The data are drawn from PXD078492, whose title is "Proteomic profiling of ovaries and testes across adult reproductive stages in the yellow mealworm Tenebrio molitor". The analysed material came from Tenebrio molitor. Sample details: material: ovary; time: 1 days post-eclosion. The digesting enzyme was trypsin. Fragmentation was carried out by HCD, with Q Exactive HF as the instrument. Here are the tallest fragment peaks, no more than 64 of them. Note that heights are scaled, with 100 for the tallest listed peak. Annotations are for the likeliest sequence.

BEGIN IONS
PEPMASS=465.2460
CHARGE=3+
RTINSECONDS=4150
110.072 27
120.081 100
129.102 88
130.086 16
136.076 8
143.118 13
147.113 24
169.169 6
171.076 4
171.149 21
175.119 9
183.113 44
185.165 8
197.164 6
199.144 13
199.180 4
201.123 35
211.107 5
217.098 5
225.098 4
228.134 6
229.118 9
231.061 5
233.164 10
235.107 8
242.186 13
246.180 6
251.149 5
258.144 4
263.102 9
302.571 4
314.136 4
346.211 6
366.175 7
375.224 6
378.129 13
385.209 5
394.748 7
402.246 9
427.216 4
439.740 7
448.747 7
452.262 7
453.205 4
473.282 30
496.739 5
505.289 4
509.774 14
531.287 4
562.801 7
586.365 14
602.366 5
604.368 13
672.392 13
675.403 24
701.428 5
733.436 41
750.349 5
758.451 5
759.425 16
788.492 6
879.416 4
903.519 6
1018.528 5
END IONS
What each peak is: 147.11 -> y1, 375.22 -> y3, 604.37 -> y5, 675.40 -> y6, 788.49 -> y7, 394.75 -> y7++, 903.52 -> y8, 452.26 -> y8++, 509.77 -> y9++, 229.12 -> b2, 129.10 -> y1-H2O, 130.09 -> y1-NH3, 258.14 -> y2-H2O, 211.11 -> b2-H2O, 201.12 -> a2, 378.13 -> int. FDD, 120.08 -> F immonium
Plausible peptides:
- EVFDDLATKVEK 99%
Modified residues: none; Formula: C62H100N14O22; Mass error: +1.8 ppm; Backbone bonds with an ion: 8 of 11; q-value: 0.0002; Observed mass: 1392.716 Da